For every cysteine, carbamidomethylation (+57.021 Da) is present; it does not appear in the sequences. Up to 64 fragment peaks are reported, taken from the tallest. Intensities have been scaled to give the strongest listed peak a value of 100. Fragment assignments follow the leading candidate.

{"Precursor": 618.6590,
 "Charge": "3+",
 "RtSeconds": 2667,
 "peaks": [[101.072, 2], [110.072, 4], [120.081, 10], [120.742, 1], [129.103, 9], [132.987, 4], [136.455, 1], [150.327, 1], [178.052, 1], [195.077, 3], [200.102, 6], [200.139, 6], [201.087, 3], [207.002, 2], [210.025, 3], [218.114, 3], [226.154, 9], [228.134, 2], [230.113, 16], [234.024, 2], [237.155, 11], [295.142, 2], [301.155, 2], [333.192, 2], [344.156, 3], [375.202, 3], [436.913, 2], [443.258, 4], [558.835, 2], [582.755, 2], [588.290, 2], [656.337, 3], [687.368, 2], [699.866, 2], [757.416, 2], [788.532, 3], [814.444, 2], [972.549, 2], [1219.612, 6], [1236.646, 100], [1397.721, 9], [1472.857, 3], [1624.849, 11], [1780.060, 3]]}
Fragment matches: {"218.114": "y2", "443.258": "y4", "757.416": "y7", "972.549": "y9", "1397.721": "y12", "1624.849": "y14", "230.113": "b2", "344.156": "b3", "200.102": "y2-H2O", "201.087": "y2-NH3", "375.202": "internal-NIF", "101.072": "immonium Q", "120.081": "immonium F"}
Top hit: TQNIFFMSKVTNPKQA
Estimated probability: 90%
Competing matches: nothing close
Mods: none
Monoisotopic mass: 1852.9506 Da
Precursor error: +2.5 ppm
Bonds covered: 7 of 15
Source protein: Alpha-1-antichymotrypsin (SERPINA3, P01011)
Location: 408-423
Protein's organism: Homo sapiens
Order not fixed by the main ion series: T1-Q2, F5-M7, S8-K9, V10-N12, P13-K14, Q15-A16

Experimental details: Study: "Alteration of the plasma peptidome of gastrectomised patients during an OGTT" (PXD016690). Sample from Homo sapiens. The sample: material: blood plasma; extract: acetonitrile precipitation and HLB solid-phase extraction (peptides). Prep note: protease digestion skipped. The instrument in this experiment was Q Exactive.